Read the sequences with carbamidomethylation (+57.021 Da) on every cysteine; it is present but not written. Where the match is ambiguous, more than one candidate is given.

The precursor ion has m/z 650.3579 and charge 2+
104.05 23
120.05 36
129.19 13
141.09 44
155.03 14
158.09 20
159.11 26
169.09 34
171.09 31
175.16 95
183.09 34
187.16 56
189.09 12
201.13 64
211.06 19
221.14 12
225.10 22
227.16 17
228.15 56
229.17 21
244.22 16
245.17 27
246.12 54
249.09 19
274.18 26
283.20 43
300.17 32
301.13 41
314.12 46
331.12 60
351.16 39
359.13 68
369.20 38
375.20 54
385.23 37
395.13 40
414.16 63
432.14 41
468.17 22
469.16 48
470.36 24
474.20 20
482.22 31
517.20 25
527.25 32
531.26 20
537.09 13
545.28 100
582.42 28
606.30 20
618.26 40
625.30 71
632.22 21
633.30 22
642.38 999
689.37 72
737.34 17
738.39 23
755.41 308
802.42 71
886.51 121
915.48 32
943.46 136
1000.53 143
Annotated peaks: [(175.16, "y1"), (274.18, "y2"), (375.20, "y3"), (545.28, "y5"), (642.38, "y6"), (755.41, "y7"), (886.51, "y8"), (943.46, "y9"), (1000.53, "y10"), (187.16, "b2"), (300.17, "b3"), (414.16, "b5"), (625.30, "y6-NH3"), (169.09, "b2-H2O"), (159.11, "a2"), (517.20, "a6"), (104.05, "imm M")]
Peptide candidates:
* ADIGGMLPGLTVR (confidence 0.99)
PTMs: none; Calculated monoisotopic mass: 1298.7017 Da; Explained intensity: 60%

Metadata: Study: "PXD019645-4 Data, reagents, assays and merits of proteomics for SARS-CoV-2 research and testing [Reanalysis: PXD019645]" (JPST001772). The peptides result from digestion with trypsin. Measurements were performed with Orbitrap Fusion Lumos as the instrument. Expect fragment mass errors of up to 0.5 m/z.